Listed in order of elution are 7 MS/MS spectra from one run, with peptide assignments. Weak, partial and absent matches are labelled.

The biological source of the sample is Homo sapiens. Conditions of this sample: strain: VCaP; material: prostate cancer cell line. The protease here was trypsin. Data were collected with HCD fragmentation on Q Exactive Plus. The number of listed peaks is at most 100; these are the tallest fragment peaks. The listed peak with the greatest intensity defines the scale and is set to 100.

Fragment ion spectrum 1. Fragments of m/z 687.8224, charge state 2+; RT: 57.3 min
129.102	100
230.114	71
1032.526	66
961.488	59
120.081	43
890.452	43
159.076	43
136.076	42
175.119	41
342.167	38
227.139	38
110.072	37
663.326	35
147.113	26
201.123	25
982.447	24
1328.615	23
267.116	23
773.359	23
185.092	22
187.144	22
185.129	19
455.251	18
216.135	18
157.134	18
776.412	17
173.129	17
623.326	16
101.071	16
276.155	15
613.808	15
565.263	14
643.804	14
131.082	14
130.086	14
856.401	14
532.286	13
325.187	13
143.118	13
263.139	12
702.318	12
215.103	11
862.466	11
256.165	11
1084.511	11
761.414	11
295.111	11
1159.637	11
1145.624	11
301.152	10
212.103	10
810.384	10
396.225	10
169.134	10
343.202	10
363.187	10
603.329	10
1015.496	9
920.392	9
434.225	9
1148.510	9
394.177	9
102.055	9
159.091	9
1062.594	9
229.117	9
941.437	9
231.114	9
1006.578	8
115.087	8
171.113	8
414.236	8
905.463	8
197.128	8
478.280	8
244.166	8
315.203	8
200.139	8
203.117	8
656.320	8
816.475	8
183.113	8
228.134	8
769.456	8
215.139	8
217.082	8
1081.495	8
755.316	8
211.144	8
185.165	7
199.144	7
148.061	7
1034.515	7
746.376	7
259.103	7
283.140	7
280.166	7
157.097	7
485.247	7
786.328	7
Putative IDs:
1. (+27.99)-VVDLM(+15.99)AHMASKE	highly likely, 85%
2. other	less likely, 15%
Marked peaks: 148.061 y1 | 276.155 y2 | 363.187 y3 | 434.225 y4 | 565.263 y5 | 702.318 y6 | 773.359 y7 | 920.392 y8 | 1148.510 y10 | 227.139 b2 | 342.167 b3 | 455.251 b4 | 810.384 b7 | 941.437 b8 | 856.401 y8-CH4SO | 1084.511 y10-CH4SO | 1081.495 b10-H2O | 199.144 a2 | 102.055 E immonium | 110.072 H immonium

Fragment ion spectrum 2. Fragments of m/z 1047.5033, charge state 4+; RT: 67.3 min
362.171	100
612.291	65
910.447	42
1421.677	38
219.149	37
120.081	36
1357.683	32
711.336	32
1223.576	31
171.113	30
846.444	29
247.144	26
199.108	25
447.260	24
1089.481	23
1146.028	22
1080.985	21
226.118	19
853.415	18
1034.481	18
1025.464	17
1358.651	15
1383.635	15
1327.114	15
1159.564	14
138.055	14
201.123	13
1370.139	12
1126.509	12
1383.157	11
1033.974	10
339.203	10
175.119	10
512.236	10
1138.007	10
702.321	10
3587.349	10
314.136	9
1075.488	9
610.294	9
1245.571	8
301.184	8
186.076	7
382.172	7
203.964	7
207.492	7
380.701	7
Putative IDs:
1. FVDIPQLGVSDKENNSAHNEQNSQIPTPTDGPSFTVM(+15.99)R as its M+1 isotope	less likely, 30%
2. FVDIPQLGVSDKENNSAHN(+0.98)EQNSQIPTPTDGPSFTVM(+15.99)R	less likely, 5%
3. FVDIPQLGVSDKEN(+0.98)NSAHNEQNSQIPTPTDGPSFTVM(+15.99)R	less likely, 5%
4. FVDIPQLGVSDKENN(+0.98)SAHNEQNSQIPTPTDGPSFTVM(+15.99)R	less likely, 5%
5. other	about even, 55%
Marked peaks (top candidate): 175.119 y1 | 853.415 y7 | 910.447 y8 | 1025.464 y9 | 1126.509 y10 | 1223.576 y11 | 612.291 y11^2 | 1421.677 y13 | 711.336 y13^2 | 247.144 b2 | 362.171 b3 | 1383.157 b25^2 | 846.444 y8-CH4SO | 1357.683 y13-CH4SO | 702.321 y13-H2O^2 | 219.149 a2 | 171.113 internal-LG | 199.108 internal-PT | 201.123 internal-TV | 226.118 internal-PQ | 314.136 internal-PTD | 339.203 internal-IPQ | 512.236 internal-PTPTD | 120.081 F immonium

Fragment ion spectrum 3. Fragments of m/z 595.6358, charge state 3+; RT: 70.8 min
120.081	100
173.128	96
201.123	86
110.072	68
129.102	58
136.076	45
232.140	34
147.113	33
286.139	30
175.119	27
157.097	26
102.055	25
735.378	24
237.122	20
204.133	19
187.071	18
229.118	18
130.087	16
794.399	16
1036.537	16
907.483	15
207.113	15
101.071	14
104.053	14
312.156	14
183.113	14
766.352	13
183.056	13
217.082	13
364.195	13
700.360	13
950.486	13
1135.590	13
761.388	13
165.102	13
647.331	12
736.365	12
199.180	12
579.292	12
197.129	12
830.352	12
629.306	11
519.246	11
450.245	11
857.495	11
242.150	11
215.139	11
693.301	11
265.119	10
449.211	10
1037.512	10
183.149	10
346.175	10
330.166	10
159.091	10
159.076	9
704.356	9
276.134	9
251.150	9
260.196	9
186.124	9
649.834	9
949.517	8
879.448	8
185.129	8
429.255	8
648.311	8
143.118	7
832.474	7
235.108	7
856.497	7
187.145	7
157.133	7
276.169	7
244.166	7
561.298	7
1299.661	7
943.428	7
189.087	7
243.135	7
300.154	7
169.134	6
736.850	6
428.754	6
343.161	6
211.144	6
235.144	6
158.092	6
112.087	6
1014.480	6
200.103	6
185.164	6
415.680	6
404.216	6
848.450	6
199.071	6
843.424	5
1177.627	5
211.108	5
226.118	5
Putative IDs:
1. SLLSEIQALHAQM(+15.99)N(+0.98)GR	almost certain, 98%
Marked peaks: 175.119 y1 | 232.140 y2 | 693.301 y6 | 830.352 y7 | 415.680 y7^2 | 943.428 y8 | 1014.480 y9 | 736.365 y13^2 | 201.123 b2 | 158.092 y1-NH3 | 879.448 y8-CH4SO | 950.486 y9-CH4SO | 704.356 y13-CH4SO^2 | 183.113 b2-H2O | 173.128 a2 | 312.156 internal-LSE-H2O | 330.166 internal-LSE | 450.245 internal-QALH | 101.071 Q immonium | 102.055 E immonium | 104.053 M immonium | 110.072 H immonium | 112.087 R-NH3 immonium

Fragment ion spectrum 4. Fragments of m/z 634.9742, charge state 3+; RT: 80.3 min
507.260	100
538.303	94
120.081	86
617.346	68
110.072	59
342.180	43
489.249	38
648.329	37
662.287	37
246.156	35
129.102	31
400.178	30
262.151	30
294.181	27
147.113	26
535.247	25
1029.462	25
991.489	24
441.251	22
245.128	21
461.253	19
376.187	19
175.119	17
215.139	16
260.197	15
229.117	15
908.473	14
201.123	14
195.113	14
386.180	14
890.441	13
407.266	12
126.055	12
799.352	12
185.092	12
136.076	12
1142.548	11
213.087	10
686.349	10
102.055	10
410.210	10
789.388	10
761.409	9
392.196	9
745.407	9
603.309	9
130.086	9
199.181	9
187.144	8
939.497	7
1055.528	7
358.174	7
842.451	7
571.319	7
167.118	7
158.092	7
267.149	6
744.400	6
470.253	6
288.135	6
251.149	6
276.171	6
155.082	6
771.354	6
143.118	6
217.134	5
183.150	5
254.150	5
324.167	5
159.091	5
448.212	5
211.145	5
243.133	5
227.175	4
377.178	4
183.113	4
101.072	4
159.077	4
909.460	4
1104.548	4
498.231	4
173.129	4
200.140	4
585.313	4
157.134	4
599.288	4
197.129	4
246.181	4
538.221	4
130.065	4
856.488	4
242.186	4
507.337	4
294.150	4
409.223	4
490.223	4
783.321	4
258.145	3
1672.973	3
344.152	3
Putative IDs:
1. (+27.99)-RDTFNHLTTWLEDAR	about even, 55%
2. RDT(+27.99)FNHLTTWLEDAR	less likely, 15%
3. other	less likely, 30%
Marked peaks (top candidate): 175.119 y1 | 246.156 y2 | 490.223 y4 | 603.309 y5 | 789.388 y6 | 890.441 y7 | 991.489 y8 | 1104.548 y9 | 662.287 b5 | 799.352 b6 | 400.178 b6^2 | 158.092 y1-NH3 | 344.152 y3-NH3 | 448.212 b7-NH3^2 | 498.231 b8-H2O^2 | 771.354 a6 | 102.055 E immonium | 110.072 H immonium | 120.081 F immonium | 159.091 W immonium

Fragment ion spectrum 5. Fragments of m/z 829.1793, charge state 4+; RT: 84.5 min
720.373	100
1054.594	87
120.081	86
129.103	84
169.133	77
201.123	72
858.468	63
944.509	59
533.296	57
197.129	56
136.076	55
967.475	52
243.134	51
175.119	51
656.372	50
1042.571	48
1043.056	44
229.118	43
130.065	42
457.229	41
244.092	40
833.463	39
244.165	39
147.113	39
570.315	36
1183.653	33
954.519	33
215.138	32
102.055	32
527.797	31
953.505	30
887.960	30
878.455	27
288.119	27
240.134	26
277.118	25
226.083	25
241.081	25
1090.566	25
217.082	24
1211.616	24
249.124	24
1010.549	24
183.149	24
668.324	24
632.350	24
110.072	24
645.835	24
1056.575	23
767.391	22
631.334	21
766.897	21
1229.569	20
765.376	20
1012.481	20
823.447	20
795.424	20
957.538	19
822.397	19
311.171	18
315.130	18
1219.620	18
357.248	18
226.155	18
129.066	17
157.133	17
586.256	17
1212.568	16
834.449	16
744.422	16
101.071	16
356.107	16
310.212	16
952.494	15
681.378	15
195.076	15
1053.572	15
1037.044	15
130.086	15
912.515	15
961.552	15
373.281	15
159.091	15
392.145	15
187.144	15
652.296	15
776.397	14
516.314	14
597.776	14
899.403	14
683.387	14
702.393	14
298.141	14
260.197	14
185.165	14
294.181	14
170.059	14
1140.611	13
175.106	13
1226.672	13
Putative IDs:
1. EEDQKPLTSSNPVLELELAEEKLPM(+15.99)TLSR as its M+1 isotope	highly likely, 90%
Marked peaks: 175.119 y1 | 720.373 y6 | 833.463 y7 | 961.552 y8 | 645.835 y11^2 | 702.393 y12^2 | 766.897 y13^2 | 823.447 y14^2 | 887.960 y15^2 | 944.509 y16^2 | 1042.571 y18^2 | 1229.569 b11 | 656.372 y6-CH4SO | 1226.672 y11-CH4SO | 912.515 y16-CH4SO^2 | 241.081 b2-H2O | 356.107 b3-H2O | 822.397 b7-H2O | 102.055 a1 | 101.071 Q immonium

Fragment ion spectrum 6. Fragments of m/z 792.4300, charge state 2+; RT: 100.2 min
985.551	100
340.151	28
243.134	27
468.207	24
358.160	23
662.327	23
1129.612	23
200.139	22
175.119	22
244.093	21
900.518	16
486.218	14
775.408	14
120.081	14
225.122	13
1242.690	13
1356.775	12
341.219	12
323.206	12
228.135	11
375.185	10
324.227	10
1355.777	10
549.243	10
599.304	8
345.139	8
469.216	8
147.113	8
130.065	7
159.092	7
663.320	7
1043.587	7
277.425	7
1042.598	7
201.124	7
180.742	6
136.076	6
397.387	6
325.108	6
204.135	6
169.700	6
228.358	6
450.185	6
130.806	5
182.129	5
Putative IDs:
1. (+27.99)-LTDQLPLIIVC(+57.02)DR	highly likely, 85%
2. other	less likely, 15%
Marked peaks: 175.119 y1 | 549.243 y4 | 662.327 y5 | 775.408 y6 | 985.551 y8 | 243.134 b2 | 358.160 b3 | 486.218 b4 | 599.304 b5 | 225.122 b2-H2O | 340.151 b3-H2O | 468.207 b4-H2O | 244.093 internal-DQ | 324.227 internal-LPL | 345.139 internal-TDQ

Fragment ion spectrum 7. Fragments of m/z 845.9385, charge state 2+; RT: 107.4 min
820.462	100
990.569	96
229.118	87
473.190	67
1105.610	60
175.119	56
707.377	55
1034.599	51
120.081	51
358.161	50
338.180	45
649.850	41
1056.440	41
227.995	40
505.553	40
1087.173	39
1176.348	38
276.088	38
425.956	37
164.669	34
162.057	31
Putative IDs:
1. (+27.99)-TVEDLDGLIQQIYR	highly likely, 85%
2. other	less likely, 15%
Marked peaks: 175.119 y1 | 338.180 y2 | 707.377 y5 | 820.462 y6 | 990.569 y8 | 1105.610 y9 | 229.118 b2 | 358.161 b3 | 473.190 b4